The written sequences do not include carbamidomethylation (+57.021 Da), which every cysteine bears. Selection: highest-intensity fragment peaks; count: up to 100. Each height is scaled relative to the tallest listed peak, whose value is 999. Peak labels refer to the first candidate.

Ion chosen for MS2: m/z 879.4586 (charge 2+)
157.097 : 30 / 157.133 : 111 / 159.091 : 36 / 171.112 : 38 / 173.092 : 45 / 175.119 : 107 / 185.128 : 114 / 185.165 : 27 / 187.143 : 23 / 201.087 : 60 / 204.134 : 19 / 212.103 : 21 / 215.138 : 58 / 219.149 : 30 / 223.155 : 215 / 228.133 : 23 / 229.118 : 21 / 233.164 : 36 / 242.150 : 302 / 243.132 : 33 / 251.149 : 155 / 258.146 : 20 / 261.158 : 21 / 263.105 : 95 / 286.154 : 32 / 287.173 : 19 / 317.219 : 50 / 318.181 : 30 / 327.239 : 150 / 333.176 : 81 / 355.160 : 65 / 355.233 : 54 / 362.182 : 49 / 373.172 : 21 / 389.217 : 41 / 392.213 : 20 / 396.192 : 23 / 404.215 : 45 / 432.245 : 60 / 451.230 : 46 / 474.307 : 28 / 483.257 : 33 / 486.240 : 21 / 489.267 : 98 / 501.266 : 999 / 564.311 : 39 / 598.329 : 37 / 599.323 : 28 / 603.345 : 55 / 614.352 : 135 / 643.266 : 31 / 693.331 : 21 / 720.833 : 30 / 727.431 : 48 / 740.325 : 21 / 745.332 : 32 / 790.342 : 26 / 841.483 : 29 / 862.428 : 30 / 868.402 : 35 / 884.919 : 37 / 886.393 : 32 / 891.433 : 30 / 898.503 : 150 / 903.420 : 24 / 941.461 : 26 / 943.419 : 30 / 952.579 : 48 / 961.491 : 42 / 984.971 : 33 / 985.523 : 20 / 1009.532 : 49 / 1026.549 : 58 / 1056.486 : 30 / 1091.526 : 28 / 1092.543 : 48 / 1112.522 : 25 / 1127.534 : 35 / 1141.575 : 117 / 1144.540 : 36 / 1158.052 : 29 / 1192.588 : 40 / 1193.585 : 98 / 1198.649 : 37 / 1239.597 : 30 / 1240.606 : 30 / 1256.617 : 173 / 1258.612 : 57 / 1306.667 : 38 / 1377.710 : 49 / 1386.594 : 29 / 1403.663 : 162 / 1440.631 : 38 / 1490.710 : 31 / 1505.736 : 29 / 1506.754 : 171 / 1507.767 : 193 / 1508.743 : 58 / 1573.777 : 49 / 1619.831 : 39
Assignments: {"157.13": "a2", "171.11": "internal-LG", "185.13": "b2", "228.13": "internal-NL", "233.16": "internal-LF-CO", "242.15": "b3", "258.15": "y2-H2O", "261.16": "internal-LF", "318.18": "internal-GLF", "327.24": "a4", "333.18": "y3", "355.16": "internal-PAGE", "355.23": "b4", "404.22": "y4", "483.26": "y5-H2O", "501.27": "y5", "599.32": "b6-H2O", "614.35": "y6", "693.33": "y13-H2O^2", "727.43": "y7", "841.48": "y8", "898.50": "y9", "1009.53": "y10-NH3", "1026.55": "y10", "1127.53": "b11-NH3", "1141.58": "y11", "1239.60": "y12-NH3", "1240.61": "b12-NH3", "1256.62": "y12", "1403.66": "y13", "1573.78": "y15"}
Peptide candidates: {"ALGLFDDQGNLLPAGEK": "99%"}
Calculated monoisotopic mass: 1756.8996 Da
Error: +1.8 ppm
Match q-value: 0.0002
From protein: DUF505 domain-containing protein (aq_752, O66955)
Position in protein: 255-271
Taxon: Aquifex aeolicus
Residues the ladder does not order: A1-L2, G15-K17

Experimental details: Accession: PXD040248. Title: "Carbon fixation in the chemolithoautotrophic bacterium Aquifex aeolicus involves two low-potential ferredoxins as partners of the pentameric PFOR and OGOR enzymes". Sample source (organism): Aquifex aeolicus. Sample details: strain: VF5; material: cells; medium: SME mineral medium with thiosulfate under H2/CO2; time: late exponential phase; extract: total protein extract (5% SDS), S-Trap digestion. Protease used: trypsin. The measurements used Q Exactive as the mass spectrometer and HCD for fragmentation.